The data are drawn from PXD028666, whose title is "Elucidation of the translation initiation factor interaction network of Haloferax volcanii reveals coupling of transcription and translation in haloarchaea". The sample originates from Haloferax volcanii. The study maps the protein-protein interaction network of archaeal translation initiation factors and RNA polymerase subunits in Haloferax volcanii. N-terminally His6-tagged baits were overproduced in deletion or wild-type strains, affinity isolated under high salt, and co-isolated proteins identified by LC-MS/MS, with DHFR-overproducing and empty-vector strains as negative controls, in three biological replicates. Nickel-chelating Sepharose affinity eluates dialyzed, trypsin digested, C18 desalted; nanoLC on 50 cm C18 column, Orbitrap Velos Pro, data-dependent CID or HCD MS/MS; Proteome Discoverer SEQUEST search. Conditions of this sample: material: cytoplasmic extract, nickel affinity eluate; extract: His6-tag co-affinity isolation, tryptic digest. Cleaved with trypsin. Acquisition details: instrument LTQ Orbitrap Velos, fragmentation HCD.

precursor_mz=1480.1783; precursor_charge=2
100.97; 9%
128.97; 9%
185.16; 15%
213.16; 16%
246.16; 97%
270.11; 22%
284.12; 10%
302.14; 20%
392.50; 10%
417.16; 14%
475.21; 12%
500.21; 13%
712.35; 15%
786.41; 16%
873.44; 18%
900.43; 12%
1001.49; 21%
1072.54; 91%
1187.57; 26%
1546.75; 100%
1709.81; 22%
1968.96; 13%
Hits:
- IVDTAETFDEEYPYVDAGASGPLGTDAR, probability 90%
PTMs: none; Molecular formula: C129H191N31O49; Theoretical neutral mass: 2958.3407 Da; Intensity explained: 83%; Bonds covered: 9 of 27; Neutral mass: 2958.342 Da; Residues the ladder does not order: I1-V2, D3-E11, P13-V15, G18-A19, G21-D26, A27-R28
Peak identities: a2 185.16; b2 213.16; y2 246.16; internal TAE-H2O 284.12; internal TAE 302.14; internal DTAE 417.16; b7-H2O 712.35; y8 786.41; y9 873.44; y11 1001.49; y12 1072.54; y13 1187.57; y16 1546.75; y17 1709.81